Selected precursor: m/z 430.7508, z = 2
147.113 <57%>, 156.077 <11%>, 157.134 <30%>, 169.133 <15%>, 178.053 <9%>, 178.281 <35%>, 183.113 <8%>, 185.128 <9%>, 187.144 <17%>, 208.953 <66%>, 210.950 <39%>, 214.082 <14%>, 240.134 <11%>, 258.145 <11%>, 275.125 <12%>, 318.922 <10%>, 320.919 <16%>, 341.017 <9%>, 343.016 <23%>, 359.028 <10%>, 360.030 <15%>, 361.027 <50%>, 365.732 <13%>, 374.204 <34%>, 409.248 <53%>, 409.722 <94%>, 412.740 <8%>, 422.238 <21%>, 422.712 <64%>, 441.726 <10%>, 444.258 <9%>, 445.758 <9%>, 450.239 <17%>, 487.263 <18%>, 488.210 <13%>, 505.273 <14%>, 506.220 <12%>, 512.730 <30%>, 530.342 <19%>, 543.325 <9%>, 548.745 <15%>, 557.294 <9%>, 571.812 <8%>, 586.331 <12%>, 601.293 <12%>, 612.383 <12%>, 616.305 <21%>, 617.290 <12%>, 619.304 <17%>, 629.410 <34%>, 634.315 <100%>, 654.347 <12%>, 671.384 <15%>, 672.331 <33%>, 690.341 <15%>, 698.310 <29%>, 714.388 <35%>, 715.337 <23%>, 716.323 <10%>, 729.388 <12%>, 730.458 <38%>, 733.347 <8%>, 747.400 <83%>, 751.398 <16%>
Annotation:
147.113,y1
530.342,y4
629.410,y5
730.458,y6
365.732,y6^2
487.263,b4
586.331,b5
714.388,b6
258.145,y2-17
612.383,y5-17
214.082,b2-18
422.238,precursor-17^2
Possible sequences:
1. [+43.0058]-STVRVQK (prob. 80%)
2. something else (prob. 20%)
Neutral mass: 859.487 Da

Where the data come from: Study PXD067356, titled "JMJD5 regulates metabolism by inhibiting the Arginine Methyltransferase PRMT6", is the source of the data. The study's record names Homo sapiens and Mus musculus. The study asks how the dioxygenase JMJD5 acts on its targets and identifies arginine hydroxylation of ISY1, which then inhibits PRMT6. These runs analyse ISY1 in the presence of wild-type or catalytically dead JMJD5, in triplicate, presumably to detect the JMJD5-dependent hydroxylation. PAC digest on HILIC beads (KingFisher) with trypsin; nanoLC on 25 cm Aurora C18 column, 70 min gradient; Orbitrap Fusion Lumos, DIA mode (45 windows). Sample conditions: genotype: JMJD5 catalytically dead mutant. Protease for the digest: trypsin. The instrument in this experiment was Orbitrap Fusion Lumos; ions were fragmented by HCD.